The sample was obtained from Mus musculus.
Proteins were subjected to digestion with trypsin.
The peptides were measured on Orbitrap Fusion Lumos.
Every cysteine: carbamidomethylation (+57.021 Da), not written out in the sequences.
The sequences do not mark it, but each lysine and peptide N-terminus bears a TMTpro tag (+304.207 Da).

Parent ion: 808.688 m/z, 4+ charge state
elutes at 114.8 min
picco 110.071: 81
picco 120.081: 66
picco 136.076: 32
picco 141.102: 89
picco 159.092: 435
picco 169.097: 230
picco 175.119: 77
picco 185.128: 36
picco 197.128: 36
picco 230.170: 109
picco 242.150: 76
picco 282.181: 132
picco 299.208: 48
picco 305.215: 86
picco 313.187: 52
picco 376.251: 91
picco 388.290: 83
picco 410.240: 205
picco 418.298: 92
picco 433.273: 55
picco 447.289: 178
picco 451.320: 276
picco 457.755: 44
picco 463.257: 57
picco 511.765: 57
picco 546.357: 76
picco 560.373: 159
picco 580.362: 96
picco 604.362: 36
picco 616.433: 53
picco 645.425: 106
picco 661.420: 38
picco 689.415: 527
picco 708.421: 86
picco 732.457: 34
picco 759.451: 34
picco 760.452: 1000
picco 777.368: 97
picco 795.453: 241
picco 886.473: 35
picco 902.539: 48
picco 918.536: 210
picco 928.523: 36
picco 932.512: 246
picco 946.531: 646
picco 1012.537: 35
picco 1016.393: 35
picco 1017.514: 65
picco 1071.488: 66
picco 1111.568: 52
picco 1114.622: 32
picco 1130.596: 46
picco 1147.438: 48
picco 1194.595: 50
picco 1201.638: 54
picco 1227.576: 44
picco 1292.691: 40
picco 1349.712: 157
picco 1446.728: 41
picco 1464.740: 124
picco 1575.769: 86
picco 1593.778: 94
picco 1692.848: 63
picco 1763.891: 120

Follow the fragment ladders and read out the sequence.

Charge 4+ and m/z 808.688 put the neutral mass of the precursor at 3230.723 Da.

Beginning at water plus a proton (19.018), read the y ions from the C-terminus:
y1 451.320: +432.302 = K(+304.21)
y2 580.362: +129.042 = E
y3 708.421: +128.059 = Q
y4 795.453: +87.032 = S
y5 932.512: +137.059 = H
y(n) 1292.691: +360.179 = residues not identified by this step
y(n) 1349.712: +57.021 = G
y(n) 1464.740: +115.028 = a mass that would fit D
y(n) 1593.778: +129.038 = E
y(n) 1692.848: +99.070 = V
y(n) 1763.891: +71.043 = A
From the last y ion to the intact peptide (MH+): 1467.84 = residues not identified by this step

b series read N-terminus first; origin at a proton (1.007):
b1 376.251: +375.244 = A with the terminal +304.21
b2 447.289: +71.038 = A
b3 560.373: +113.084 = L/I
b4 689.415: +129.042 = E
b5 760.452: +71.037 = A
b6 946.531: +186.079 = W
b8 1114.622: +168.091 = maybe A + P; order not shown

Between the cleavages of b 1114.622 and y 1763.891, by the precursor mass: 354.22 = residues not identified by this step

The steps fix AALEAW<gap 168.091><gap 354.22>AVE<gap 115.028>G<gap 360.179>HSQEK, where a mass stands for residues that they leave open. Leu and Ile weigh the same, so both are written L.

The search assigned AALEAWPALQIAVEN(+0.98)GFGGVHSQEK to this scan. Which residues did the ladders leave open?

- PA: calculated 168.090, observed 168.091
- LQI: calculated 354.227, observed 354.22
- N(+0.98): calculated 115.027, observed 115.028
- FGGV: calculated 360.180, observed 360.179
Its calculated mass is 3230.722 Da, and the precursor gives 3230.723.

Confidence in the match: high, 99%
Peak labels: y1 451.320; y2 580.362; y3 708.421; y4 795.453; y5 932.512; y9 1292.691; y10 1349.712; y11 1464.740; y12 1593.778; y13 1692.848; y14 1763.891; b1 376.251; b2 447.289; b3 560.373; b4 689.415; b5 760.452; b6 946.531; b8 1114.622; y5-H2O++ 457.755; y11-H2O 1446.728; y12-H2O 1575.769; b6-H2O 928.523; a4 661.420; a5 732.457; a6 918.536; internal-PA-CO 141.102; internal-PA 169.097; internal-AL 185.128; internal-LQ 242.150; internal-PAL 282.181; internal-ALQ 313.187; internal-PALQ 410.240; imm H 110.071; imm F 120.081; imm W 159.092; cleaved tag 305.215